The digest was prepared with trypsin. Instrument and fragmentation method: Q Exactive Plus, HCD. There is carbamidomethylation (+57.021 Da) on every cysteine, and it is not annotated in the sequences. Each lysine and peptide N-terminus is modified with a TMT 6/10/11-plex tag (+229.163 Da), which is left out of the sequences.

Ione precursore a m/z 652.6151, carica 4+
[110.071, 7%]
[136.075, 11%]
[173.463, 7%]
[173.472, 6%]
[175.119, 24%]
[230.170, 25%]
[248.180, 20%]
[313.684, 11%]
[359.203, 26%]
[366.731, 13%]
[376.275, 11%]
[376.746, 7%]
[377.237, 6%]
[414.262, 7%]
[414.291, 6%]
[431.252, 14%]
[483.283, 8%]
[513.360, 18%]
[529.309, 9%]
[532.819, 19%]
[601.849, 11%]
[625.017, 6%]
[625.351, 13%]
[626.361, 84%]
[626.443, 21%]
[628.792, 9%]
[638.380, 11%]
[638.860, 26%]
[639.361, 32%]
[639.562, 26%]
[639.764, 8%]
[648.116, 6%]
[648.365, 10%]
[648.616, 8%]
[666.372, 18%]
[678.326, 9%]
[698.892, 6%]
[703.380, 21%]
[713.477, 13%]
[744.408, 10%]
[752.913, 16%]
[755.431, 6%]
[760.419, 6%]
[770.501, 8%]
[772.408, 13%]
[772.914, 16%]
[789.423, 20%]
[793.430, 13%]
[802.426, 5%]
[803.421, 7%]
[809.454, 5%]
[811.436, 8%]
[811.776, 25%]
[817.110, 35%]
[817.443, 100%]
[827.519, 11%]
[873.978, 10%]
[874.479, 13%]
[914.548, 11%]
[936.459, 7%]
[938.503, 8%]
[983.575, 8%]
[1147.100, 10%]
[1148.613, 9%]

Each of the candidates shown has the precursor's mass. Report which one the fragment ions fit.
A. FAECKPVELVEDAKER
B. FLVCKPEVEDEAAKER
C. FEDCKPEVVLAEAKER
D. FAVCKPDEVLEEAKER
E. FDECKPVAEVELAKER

Candidate D: FAVCKPDEVLEEAKER. Matched b and y ions: 7 for A, 6 for B, 8 for C, 16 for D and 9 for E.

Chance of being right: 0.99
Marked peaks: 175.12 = y1, 230.17 = whole tag, 366.73 = y4²⁺, 377.24 = b1, 431.25 = y5²⁺, 532.82 = b5²⁺, 601.85 = y8²⁺, 638.86 = b7²⁺, 639.36 = b7²⁺ 13C, 648.12 = p-H2O⁴⁺, 648.37 = p-NH3⁴⁺, 648.62 = p-NH3⁴⁺ 13C, 666.37 = y9²⁺, 703.38 = b8²⁺, 744.41 = y15³⁺, 752.91 = b9²⁺, 772.41 = y11²⁺, 772.91 = y11²⁺ 13C, 809.45 = b10²⁺, 811.78 = b15³⁺, 873.98 = b11²⁺, 874.48 = b11²⁺ 13C, 938.50 = b12²⁺